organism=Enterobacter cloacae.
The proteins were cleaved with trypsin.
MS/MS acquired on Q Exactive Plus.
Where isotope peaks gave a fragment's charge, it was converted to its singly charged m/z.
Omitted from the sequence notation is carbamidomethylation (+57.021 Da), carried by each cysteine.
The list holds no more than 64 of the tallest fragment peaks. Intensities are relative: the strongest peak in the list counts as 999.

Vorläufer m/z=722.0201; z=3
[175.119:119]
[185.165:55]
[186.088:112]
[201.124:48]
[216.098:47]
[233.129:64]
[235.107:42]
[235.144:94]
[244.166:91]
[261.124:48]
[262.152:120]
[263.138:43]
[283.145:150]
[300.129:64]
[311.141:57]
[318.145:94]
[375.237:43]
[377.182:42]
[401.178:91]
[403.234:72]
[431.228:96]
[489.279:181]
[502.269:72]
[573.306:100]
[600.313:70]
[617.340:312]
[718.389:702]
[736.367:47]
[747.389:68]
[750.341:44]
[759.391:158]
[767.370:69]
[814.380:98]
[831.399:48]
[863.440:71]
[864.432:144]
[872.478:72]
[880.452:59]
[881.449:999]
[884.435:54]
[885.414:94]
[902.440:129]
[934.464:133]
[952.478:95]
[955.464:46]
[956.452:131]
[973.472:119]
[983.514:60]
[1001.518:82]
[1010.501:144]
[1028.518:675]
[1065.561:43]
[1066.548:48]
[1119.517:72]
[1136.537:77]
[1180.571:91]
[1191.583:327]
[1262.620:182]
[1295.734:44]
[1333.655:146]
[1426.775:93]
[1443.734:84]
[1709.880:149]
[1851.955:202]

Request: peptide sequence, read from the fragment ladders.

Precursor m/z 722.0201, charge 3+, neutral mass 2163.038 Da.

We read the y series from the C-terminus, starting from water plus a proton (19.018):
y1 175.119: +156.101 = R
y2 262.152: +87.033 = S
y3 375.237: +113.085 = L/I
y4 489.279: +114.042 = N
y5 617.340: +128.061 = Q
y6 718.389: +101.049 = T
y7 881.449: +163.060 = Y
y8 1028.518: +147.069 = F
y9 1191.583: +163.065 = Y
y10 1262.620: +71.037 = A
y11 1333.655: +71.035 = A
The last y ion falls 830.39 short of MH+, which corresponds to an unresolved gap

Stepping through the b ions from the N-terminus, beginning from a proton (1.007):
b2 186.088: +185.081 = a gap (could be A + N, or G + Q, in either order)
b3 300.129: +114.041 = N
b4 401.178: +101.049 = T
b ion 831.399: +430.221 = an unresolved gap
b ion 902.440: +71.041 = A
b ion 973.472: +71.032 = A
b ion 1136.537: +163.065 = Y

Reading, N- to C-terminus: <gap 185.081>NT<gap 430.221>AAYFYTQNLSR (unresolved stretches are given as masses). Mass does not tell L from I, so L stands for either.

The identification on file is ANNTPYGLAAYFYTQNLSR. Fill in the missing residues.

- AN: calculated 185.080, observed 185.081
- PYGL: calculated 430.222, observed 430.221
Total: 2163.039 Da calculated, 2163.038 Da from the precursor.

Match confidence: very high
Annotated peaks: y7 881.449; y6 718.389; y8 1028.518; y9 1191.583; y5 617.340; y10 1262.620; y4 489.279; internal YF-CO 283.145; y11 1333.655; y7-NH3 864.432; y8-H2O 1010.501; b10-NH3 956.452; b9 902.440; y2 262.152; b10 973.472; y1 175.119; b2 186.088; internal PYGLAA 573.306; b8-NH3 814.380; internal PYGL 431.228; internal PYG 318.145; b9-NH3 885.414; b4 401.178; b11 1136.537; internal PYGLA 502.269; b11-NH3 1119.517; y7-H2O 863.440; y5-NH3 600.313; internal PY-CO 233.129; b3 300.129; internal YF 311.141; b9-H2O 884.435; internal LS 201.124; b8 831.399; internal PY 261.124; internal NT 216.098; b10-H2O 955.464; y3 375.237; internal AY 235.107